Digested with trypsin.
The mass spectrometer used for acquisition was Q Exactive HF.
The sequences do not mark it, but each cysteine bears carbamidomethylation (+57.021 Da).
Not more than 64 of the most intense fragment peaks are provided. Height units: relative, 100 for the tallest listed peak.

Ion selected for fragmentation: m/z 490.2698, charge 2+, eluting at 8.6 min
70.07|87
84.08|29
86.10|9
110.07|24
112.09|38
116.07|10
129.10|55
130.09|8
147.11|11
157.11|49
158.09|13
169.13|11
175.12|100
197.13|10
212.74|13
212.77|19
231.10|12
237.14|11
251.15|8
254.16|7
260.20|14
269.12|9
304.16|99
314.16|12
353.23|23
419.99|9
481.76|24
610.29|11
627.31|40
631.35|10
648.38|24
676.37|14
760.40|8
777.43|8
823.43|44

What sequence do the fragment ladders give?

Converting the precursor at m/z 490.2698 (2+) to neutral mass gives 978.525 Da.

y series, reading in from the C-terminus, initial value water plus a proton (19.018):
y1 175.12: +156.10 = R
y2 304.16: +129.04 = possibly E
y? 627.31: +323.15 = possibly H + W (order not shown)
y? 823.43: +196.12 = possibly P + V (order not shown)
Gap from the last y ion to MH+: 156.10 = R

b ladder (N-terminus first), start = proton (1.007):
b2 254.16: +253.15 = possibly P + R (order not shown)
b3 353.23: +99.07 = V
b? 676.37: +323.14 = possibly H + W (order not shown)
Taking water and the last b ion from MH+ leaves 285.15 = possibly E + R, or V + W (order not shown)

b 254.16 plus y 823.43 differs from the neutral mass plus two protons by 97.05 = P

What the steps support is RPV[gap 323.14][gap 129.04]R; they leave the rest open.

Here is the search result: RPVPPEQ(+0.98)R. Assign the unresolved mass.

323.14: PPE, 323.148 by calculation
129.04: Q(+0.98), 129.043 by calculation
The whole peptide comes to 978.525 Da, against 978.525 measured.

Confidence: 0.99
Assignments:
70.07	P immonium
112.09	R-NH3 immonium
157.11	y1-H2O
158.09	y1-NH3
169.13	int(PV-CO)
175.12	y1
197.13	int(PV)
237.14	b2-NH3
254.16	b2
304.16	y2
314.16	y5 2+
353.23	b3
481.76	prec-NH3 2+
610.29	y5-NH3
627.31	y5
648.38	a6
676.37	b6
823.43	y7